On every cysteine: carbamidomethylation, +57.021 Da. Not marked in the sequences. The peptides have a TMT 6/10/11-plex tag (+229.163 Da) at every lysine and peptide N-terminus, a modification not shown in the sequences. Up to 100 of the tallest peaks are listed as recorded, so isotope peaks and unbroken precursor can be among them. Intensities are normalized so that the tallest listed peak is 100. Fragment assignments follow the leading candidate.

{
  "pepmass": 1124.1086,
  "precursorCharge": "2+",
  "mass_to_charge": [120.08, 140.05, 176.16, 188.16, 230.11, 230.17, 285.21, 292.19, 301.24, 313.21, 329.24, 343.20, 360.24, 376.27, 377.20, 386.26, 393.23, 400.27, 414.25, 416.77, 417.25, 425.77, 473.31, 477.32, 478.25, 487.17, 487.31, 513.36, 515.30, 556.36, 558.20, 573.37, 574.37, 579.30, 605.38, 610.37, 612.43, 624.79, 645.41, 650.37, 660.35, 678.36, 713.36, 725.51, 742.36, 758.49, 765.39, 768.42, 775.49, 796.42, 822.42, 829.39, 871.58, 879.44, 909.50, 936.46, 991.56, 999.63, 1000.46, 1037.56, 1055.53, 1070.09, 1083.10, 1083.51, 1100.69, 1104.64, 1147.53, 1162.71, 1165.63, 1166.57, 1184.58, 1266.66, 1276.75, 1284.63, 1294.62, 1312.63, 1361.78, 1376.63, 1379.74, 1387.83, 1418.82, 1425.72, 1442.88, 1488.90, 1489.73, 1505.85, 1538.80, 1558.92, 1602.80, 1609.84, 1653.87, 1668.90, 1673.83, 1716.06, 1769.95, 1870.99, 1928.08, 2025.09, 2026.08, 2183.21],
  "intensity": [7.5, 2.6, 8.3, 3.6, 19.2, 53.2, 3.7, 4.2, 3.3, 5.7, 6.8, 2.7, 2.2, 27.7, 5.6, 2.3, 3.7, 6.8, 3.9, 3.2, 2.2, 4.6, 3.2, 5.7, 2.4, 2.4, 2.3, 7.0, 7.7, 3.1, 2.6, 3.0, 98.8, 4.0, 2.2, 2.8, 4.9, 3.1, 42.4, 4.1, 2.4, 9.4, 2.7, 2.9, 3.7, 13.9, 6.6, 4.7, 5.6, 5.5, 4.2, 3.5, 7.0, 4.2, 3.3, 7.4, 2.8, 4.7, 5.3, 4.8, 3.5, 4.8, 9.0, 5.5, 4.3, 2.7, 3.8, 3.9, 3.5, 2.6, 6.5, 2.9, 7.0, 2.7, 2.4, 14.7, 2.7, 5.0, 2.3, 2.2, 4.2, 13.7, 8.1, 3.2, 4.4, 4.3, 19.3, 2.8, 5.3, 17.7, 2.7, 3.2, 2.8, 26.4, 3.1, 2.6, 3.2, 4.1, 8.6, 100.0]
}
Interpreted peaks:
376.27,y1 +K
477.32,y2 +T
574.37,y3 +P
645.41,y4 +A
758.49,y5 +L
871.58,y6 +L
999.63,y7 +Q
1100.69,y8 +T
1418.82,y12
1505.85,y13 +S
1668.90,y14 +Y
1769.95,y15 +T
1870.99,y16 +T
377.20,b1 +M[+15.9949]
478.25,b2 +T
579.30,b3 +T
742.36,b4 +Y
829.39,b5 +S
1000.46,b8 +GGG
1147.53,b9 +F
1376.63,b11 +TQ
1489.73,b12 +L
1602.80,b13 +L
1673.83,b14 +A
556.36,y3-H2O
414.25,b2-CH4SO
515.30,b3-CH4SO
678.36,b4-CH4SO
765.39,b5-CH4SO
822.42,b6-CH4SO
879.44,b7-CH4SO
936.46,b8-CH4SO
1184.58,b10-CH4SO
1312.63,b11-CH4SO
1425.72,b12-CH4SO
1538.80,b13-CH4SO
1609.84,b14-CH4SO
343.20,int(TQL)
120.08,imm(F)
230.17,whole tag
Interpretation: M[+15.9949]TTYSGGGFTQLLAPTK, 0.99
Formula: C95[13C]8H165N21[15N]2O30S; Calculated mass: 2246.2023 Da; Cleavages seen: 14 of 16; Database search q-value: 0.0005; From protein: EF-hand domain-containing protein (NEMVEDRAFT_v1g160849, A7RN85)

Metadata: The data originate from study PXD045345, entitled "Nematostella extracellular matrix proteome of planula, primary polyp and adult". The sample derives from Nematostella vectensis. Recorded for this sample: material: decellularized mesoglea (extracellular matrix). Digestion was done with trypsin. Data acquired on Q Exactive.